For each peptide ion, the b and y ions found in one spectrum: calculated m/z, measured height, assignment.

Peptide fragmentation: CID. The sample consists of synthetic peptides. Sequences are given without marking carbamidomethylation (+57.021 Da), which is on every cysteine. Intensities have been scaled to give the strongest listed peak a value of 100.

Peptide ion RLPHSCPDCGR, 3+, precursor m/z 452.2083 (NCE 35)
175.119 1 y1
184.126 1 b3^2
232.140 1 y2
252.656 23 b4^2
254.103 1 y4^2
270.192 3 b2
296.172 17 b5^2
302.629 17 y5^2
367.245 49 b3
376.187 39 b6^2
382.644 9 y6^2
392.171 29 y3
426.160 11 y7^2
482.227 23 b8^2
494.690 2 y8^2
504.304 45 b4
507.198 7 y4
543.216 5 y9^2
562.242 1 b9^2
590.753 3 b10^2
591.336 8 b5
599.758 2 y10^2
604.251 100 y5
751.367 4 b6
764.281 11 y6
851.313 10 y7
963.447 1 b8
988.372 1 y8

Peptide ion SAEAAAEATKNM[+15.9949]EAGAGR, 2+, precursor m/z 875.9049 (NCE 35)
288.119 4 b3
303.178 3 y3
359.156 9 b4
360.199 19 y4
430.193 16 b5
431.236 45 y5
475.230 1 y9^2
501.230 18 b6
525.753 6 y10^2
560.279 17 y6
561.272 8 y11^2
596.269 1 b12^2
625.793 10 y12^2
630.273 27 b7
660.790 1 b13^2
661.312 17 y13^2
696.309 1 b14^2
696.830 30 y14^2
701.310 20 b8
707.314 19 y7
724.820 2 b15^2
732.349 60 y15^2
760.338 1 b16^2
788.849 2 b17^2
796.870 25 y16^2
802.358 21 b9
821.357 100 y8
832.389 6 y17^2
930.453 6 b10
949.452 52 y9
1044.496 15 b11
1050.500 86 y10
1121.537 89 y11
1191.531 6 b12
1250.579 52 y12
1320.574 21 b13
1321.616 57 y13
1391.611 8 b14
1392.654 20 y14
1448.632 2 b15
1463.691 3 y15
1519.669 5 b16
1576.691 3 b17
1592.733 1 y16

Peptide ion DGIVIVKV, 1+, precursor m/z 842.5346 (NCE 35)
246.181 4 y2
286.140 30 b3
345.250 15 y3
385.208 71 b4
458.334 15 y4
498.292 100 b5
557.402 8 y5
597.361 72 b6
670.486 2 y6
725.456 7 b7
727.508 54 y7

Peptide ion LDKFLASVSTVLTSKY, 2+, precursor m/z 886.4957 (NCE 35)
310.176 8 y2
357.213 8 b3
397.208 12 y3
437.755 1 b8^2
481.271 1 b9^2
498.256 23 y4
499.282 5 y9^2
504.282 28 b4
578.316 1 y11^2
581.329 1 b11^2
611.340 33 y5
617.366 37 b5
688.395 53 b13^2
688.403 53 b6
708.393 2 y13^2
710.408 12 y6
731.911 11 b14^2
772.440 45 y14^2
775.435 22 b7
795.959 79 b15^2
811.456 21 y7
829.954 28 y15^2
874.503 31 b8
898.488 51 y8
961.535 14 b9
997.556 32 y9
1062.583 9 b10
1084.589 96 y10
1155.626 100 y11
1161.651 34 b11
1268.710 56 y12
1274.735 33 b12
1375.783 22 b13
1415.778 41 y13
1462.815 13 b14
1543.873 1 y14
1590.910 1 b15
1658.900 1 y15

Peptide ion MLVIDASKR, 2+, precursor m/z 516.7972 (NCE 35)
175.119 5 y1
231.145 1 y4^2
245.132 47 b2
288.659 3 y5^2
303.214 2 y2
344.200 36 b3
345.201 12 y6^2
390.246 7 y3
394.735 83 y7^2
451.277 28 y8^2
457.284 4 b4
461.283 29 y4
572.311 5 b5
576.310 74 y5
643.348 2 b6
689.394 100 y6
730.380 2 b7
788.462 84 y7
858.475 2 b8
901.547 8 y8

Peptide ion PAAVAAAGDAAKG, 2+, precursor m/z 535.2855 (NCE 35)
169.097 11 b2
204.134 7 y2
240.134 32 b3
275.171 9 y3
339.203 31 b4
346.208 13 y4
366.188 3 y9^2
410.240 31 b5
451.241 14 y11^2
461.235 16 y5
481.277 40 b6
486.759 19 y12^2
497.769 51 b12^2
518.257 59 y6
552.314 29 b7
589.294 45 y7
609.336 10 b8
660.331 55 y8
724.362 10 b9
731.368 100 y9
795.400 9 b10
830.437 24 y10
866.437 34 b11
901.474 29 y11
972.511 16 y12
994.532 1 b12